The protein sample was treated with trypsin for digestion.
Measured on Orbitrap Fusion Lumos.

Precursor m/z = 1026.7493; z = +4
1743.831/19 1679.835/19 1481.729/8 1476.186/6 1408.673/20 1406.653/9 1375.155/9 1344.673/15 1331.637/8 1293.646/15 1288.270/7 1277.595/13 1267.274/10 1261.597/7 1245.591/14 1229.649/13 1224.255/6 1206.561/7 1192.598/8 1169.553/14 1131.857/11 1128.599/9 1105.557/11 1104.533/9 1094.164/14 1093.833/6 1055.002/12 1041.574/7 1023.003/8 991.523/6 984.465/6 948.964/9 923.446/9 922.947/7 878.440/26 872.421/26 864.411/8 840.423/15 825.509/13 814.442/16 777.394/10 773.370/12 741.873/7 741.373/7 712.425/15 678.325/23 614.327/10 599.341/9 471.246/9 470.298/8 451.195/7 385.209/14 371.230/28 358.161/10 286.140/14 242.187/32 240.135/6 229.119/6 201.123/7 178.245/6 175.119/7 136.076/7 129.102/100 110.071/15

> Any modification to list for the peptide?
Yep: oxidation on M34.

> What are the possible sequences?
{"LKEVELISENHSTATDEVTYTPTHDTSNITVGEM[+15.9949]VAR": "almost certain"}

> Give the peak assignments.
175.119 → y1+ +R
678.325 → y6+
777.394 → y7+ +V
878.440 → y8+ +T
991.523 → y9+ +I
1192.598 → y11+ +SN
1293.646 → y12+ +T
1408.673 → y13+ +D
773.370 → y14++ +H
1743.831 → y16+ +PT
872.421 → y16++
922.947 → y17++ +T
1055.002 → y19++ +TY
1104.533 → y20++ +V
1406.653 → y26++
1093.833 → y30+++
1288.270 → y35+++
242.187 → b2+ +LK
371.230 → b3+ +E
470.298 → b4+ +V
599.341 → b5+ +E
712.425 → b6+ +L
825.509 → b7+ +I
948.964 → b17++
614.327 → y6-CH4SO+
814.442 → y8-CH4SO+
1041.574 → y10-CH4SO+
1128.599 → y11-CH4SO+
1229.649 → y12-CH4SO+
1344.673 → y13-CH4SO+
1481.729 → y14-CH4SO+
741.373 → y14-CH4SO++
1679.835 → y16-CH4SO+
840.423 → y16-CH4SO++
1023.003 → y19-CH4SO++
201.123 → internal-IS
229.119 → internal-EV
286.140 → internal-VGE
358.161 → internal-EVE
451.195 → internal-PTHD
471.246 → internal-EVEL
110.071 → imm. H
136.076 → imm. Y
741.873 → y14-CH4SO++ isotope
923.446 → y17++ isotope
1094.164 → y30+++ isotope